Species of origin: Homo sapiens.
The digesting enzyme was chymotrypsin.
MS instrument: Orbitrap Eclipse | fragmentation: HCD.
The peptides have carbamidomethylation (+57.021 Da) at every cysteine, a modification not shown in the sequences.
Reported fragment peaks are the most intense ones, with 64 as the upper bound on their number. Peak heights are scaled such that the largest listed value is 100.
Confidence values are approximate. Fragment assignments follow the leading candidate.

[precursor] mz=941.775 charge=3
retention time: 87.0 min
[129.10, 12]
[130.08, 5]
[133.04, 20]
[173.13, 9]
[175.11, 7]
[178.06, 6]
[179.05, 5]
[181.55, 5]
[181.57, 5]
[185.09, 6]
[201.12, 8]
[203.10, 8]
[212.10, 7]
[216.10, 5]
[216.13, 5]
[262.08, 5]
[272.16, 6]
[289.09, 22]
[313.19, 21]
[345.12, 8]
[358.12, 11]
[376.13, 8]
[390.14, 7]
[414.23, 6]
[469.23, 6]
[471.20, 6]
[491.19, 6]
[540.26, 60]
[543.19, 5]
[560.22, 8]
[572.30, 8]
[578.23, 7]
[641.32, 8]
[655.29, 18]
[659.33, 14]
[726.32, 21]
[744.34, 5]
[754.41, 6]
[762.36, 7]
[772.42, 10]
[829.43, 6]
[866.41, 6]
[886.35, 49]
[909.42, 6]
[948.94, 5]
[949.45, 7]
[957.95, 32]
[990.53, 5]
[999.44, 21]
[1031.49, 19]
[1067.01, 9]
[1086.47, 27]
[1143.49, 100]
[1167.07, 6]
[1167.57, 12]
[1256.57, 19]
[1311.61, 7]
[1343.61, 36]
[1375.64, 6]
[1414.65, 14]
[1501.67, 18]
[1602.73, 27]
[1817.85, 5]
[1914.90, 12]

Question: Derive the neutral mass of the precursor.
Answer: 2822.303 Da, calculated as (m/z − 1.00728) × 3.

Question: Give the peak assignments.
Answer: y3 +RMY = 469.23, y4 +A = 540.26, y5 +D = 655.29, y6 +A = 726.32, y7 +C = 886.35, y8 +L = 999.44, y9 +S = 1086.47, y10 +G = 1143.49, y11 +I = 1256.57, y12 +S = 1343.61, y13 +A = 1414.65, y14 +S = 1501.67, y15 +T = 1602.73, y17 +SK = 1817.85, y18 +P = 1914.90, y18++ = 957.95, y19++ +F = 1031.49, y20++ +A = 1067.01, y22++ +SI = 1167.07, b2 +TT = 203.10, b4 +CQ = 491.19, b5 +S = 578.23, b8 +IAF = 909.42, y18-H2O++ = 948.94, b2-H2O = 185.09, b3-H2O = 345.12, b5-H2O = 560.22, b7-H2O = 744.34, a2 = 175.11, internal SI-CO = 173.13, internal SI = 201.12, internal QS = 216.10, internal SK = 216.13, internal TC = 262.08, internal SIA = 272.16, internal CQ = 289.09, internal PSK = 313.19, internal CQS-H2O = 358.12, internal CQS = 376.13, internal TCQ = 390.14, internal PSKT = 414.23, internal PSKTSA = 572.30, Imm-C(cam) = 133.04, y22++ M+1 = 1167.57

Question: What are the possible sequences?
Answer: {"TTCQSIAFPSKTSASIGSLCADARMY": "99%"}

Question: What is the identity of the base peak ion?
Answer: Peak at m/z 1143.49, assigned y10: the last 10 residues (GSLCADARMY), charge 1+.

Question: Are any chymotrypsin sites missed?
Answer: The sequence shows 1: after L19.

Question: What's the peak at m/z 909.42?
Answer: That peak, m/z 909.42, is b8: the first 8 residues (TTCQSIAF), charge 1+.

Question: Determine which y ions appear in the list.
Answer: y3, y4, y5, y6, y7, y8, y9, y10, y11, y12, y13, y14, y15, y17, y18, y19, y20 and y22.